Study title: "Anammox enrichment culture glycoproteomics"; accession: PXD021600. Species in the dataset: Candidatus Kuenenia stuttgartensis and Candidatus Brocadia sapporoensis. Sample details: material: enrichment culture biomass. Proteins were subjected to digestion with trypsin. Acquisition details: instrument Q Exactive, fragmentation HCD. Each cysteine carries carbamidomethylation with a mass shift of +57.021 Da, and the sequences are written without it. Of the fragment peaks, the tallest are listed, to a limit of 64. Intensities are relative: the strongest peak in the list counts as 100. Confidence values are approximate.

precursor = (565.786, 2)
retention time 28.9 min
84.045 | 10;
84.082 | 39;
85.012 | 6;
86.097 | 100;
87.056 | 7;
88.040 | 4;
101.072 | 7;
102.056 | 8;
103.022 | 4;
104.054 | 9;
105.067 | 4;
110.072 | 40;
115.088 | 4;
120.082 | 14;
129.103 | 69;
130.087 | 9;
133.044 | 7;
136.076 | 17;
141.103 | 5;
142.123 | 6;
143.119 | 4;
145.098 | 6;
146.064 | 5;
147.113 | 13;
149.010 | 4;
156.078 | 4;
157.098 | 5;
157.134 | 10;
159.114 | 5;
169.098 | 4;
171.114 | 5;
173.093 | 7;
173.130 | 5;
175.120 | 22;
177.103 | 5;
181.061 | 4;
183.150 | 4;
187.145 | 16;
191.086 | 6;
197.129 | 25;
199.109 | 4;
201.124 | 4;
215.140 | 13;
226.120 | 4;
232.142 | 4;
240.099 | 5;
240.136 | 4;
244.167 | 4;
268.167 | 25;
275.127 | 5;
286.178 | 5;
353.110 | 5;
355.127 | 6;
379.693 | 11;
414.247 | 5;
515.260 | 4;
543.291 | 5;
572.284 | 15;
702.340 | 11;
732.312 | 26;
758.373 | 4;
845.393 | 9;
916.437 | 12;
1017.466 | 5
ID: ITAICGPQDR
Confidence in the match: 0.99
PTMs: only the fixed ones | Molecular formula: C46H79N15O16S | Theoretical neutral mass: 1129.5550 Da | Matched intensity: 42% | Backbone bonds with an ion: 6 of 9 | Protein: Flagellar motor switch protein FliN (FliN, Q1Q6T3) | Neutral mass: 1129.557 Da | Order taken from the database: I1-T2, P7-D9
Peaks accounted for:
84.045 | 10 <imm. Q-NH3>;
84.082 | 39 <?>;
85.012 | 6 <?>;
86.097 | 100 <imm. L/I>;
87.056 | 7 <?>;
88.040 | 4 <imm. D>;
101.072 | 7 <imm. Q>;
102.056 | 8 <?>;
103.022 | 4 <?>;
104.054 | 9 <?>;
105.067 | 4 <?>;
110.072 | 40 <?>;
115.088 | 4 <?>;
120.082 | 14 <?>;
129.103 | 69 <?>;
130.087 | 9 <?>;
133.044 | 7 <imm. C(cam)>;
136.076 | 17 <?>;
141.103 | 5 <?>;
142.123 | 6 <?>;
143.119 | 4 <?>;
145.098 | 6 <?>;
146.064 | 5 <?>;
147.113 | 13 <?>;
149.010 | 4 <?>;
156.078 | 4 <?>;
157.098 | 5 <?>;
157.134 | 10 <?>;
159.114 | 5 <?>;
169.098 | 4 <?>;
171.114 | 5 <?>;
173.093 | 7 <?>;
173.130 | 5 <?>;
175.120 | 22 <y1>;
177.103 | 5 <?>;
181.061 | 4 <?>;
183.150 | 4 <?>;
187.145 | 16 <a2>;
191.086 | 6 <?>;
197.129 | 25 <b2-H2O>;
199.109 | 4 <?>;
201.124 | 4 <?>;
215.140 | 13 <b2>;
226.120 | 4 <?>;
232.142 | 4 <?>;
240.099 | 5 <?>;
240.136 | 4 <?>;
244.167 | 4 <?>;
268.167 | 25 <b3-H2O>;
275.127 | 5 <?>;
286.178 | 5 <b3>;
353.110 | 5 <?>;
355.127 | 6 <?>;
379.693 | 11 <?>;
414.247 | 5 <?>;
515.260 | 4 <y4>;
543.291 | 5 <?>;
572.284 | 15 <y5>;
702.340 | 11 <?>;
732.312 | 26 <y6>;
758.373 | 4 <?>;
845.393 | 9 <y7>;
916.437 | 12 <y8>;
1017.466 | 5 <?>